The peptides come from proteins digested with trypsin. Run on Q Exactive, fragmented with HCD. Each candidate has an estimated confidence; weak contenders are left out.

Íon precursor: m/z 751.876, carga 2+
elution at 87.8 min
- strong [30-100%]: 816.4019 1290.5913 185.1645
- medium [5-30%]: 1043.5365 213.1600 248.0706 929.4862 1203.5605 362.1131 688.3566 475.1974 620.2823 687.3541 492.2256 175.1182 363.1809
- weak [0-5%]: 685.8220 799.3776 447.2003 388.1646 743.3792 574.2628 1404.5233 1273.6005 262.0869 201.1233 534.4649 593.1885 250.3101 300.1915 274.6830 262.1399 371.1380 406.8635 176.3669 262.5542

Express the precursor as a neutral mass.
Taking the proton mass 1.00728 off the m/z and then multiplying by 2 gives 1501.737 Da.

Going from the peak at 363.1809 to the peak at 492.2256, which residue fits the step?
Observed difference: 129.0447. Matching residue: glutamate (E). Residue mass: 129.0426.

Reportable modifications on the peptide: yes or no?
Yes, the peptide bears carbamidomethylation on C4.

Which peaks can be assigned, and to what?
y1 +R at 175.1182; y3 +GM at 363.1809; y4 +E at 492.2256; y5 +Q at 620.2823; y7 +PV at 816.4019; y8 +L at 929.4862; y9 +N at 1043.5365; y10 +C(cam) at 1203.5605; y11 +S at 1290.5913; b2 +VI at 213.1600; b3 +S at 300.1915; b5 +C(cam)N at 574.2628; b6 +L at 687.3541; y4-NH3 at 475.1974; y7-NH3 at 799.3776; a2 at 185.1645; int IS at 201.1233; int SC(cam) at 248.0706; int SC(cam)N at 362.1131; int C(cam)NL at 388.1646

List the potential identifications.
VISC(cam)NLPVQEGMR
Match probability: 0.99
Lower-ranked matches: none found

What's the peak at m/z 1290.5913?
That's y11 at m/z 1290.5913, in other words the last 11 residues (SCNLPVQEGMR), charge 1+.